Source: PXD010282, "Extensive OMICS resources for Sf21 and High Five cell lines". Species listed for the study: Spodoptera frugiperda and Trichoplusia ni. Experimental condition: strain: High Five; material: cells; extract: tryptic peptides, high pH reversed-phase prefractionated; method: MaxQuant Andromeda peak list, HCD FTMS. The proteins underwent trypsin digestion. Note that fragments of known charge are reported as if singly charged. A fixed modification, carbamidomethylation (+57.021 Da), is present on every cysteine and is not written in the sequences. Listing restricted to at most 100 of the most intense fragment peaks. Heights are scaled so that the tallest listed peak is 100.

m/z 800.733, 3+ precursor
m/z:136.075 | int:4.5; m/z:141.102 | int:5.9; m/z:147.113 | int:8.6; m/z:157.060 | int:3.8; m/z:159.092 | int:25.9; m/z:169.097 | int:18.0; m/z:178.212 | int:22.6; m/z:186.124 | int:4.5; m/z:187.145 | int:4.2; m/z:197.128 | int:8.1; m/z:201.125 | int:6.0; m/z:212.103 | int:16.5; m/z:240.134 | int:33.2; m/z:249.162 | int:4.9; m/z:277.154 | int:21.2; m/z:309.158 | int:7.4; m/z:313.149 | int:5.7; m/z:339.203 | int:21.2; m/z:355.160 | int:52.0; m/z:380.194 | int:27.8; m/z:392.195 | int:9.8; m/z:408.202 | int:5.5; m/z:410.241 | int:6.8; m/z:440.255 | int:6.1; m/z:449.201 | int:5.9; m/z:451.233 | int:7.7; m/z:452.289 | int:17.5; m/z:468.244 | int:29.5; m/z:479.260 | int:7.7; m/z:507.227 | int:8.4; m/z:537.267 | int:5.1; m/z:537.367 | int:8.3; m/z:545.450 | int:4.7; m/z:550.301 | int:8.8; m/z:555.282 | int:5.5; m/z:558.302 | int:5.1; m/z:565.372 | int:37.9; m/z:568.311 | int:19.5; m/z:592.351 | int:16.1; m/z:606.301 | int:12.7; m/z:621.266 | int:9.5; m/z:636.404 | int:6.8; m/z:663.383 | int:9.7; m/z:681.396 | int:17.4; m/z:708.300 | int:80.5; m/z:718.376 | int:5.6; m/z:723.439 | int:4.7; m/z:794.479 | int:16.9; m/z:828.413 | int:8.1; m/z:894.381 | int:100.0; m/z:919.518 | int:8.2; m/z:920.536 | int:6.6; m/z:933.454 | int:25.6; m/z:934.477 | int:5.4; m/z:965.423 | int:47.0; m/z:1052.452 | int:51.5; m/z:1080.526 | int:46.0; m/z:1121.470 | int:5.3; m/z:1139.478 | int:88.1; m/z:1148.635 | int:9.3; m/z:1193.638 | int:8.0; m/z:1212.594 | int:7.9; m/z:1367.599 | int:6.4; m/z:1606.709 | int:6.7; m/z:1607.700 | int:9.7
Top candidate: ASAPAAVILPAADLSSAWSNDNMK 99%
Modified residues: none
Explained intensity: 74%
Bond coverage: 14 of 23
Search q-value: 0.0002
Protein match: ATPase family protein 2 homolog (LOC113497517, A0A7E5VX36)
Precursor neutral mass: 2399.177 Da
Explained peaks: 141.102 int(AP-CO) | 147.113 y1 | 159.092 immonium W | 169.097 int(AP) | 201.125 int(LS) | 212.103 b3-H2O | 240.134 int(APA) | 309.158 b4-H2O | 339.203 int(PAAV) | 355.160 int(PAAD) | 380.194 b5-H2O | 392.195 y3 | 451.233 b6-H2O | 452.289 int(PAAVI) | 468.244 int(PAADL) | 507.227 y4 | 550.301 b7-H2O | 555.282 int(PAADLS) | 565.372 int(PAAVIL) | 568.311 b7 | 621.266 y5 | 663.383 b8-H2O | 681.396 b8 | 708.300 y6 | 794.479 b9 | 894.381 y7 | 965.423 y8 | 1052.452 y9 | 1121.470 y10-H2O | 1139.478 y10 | 1148.635 b13 | 1367.599 y12 | 1606.709 y15 | 1607.700 y15 isotope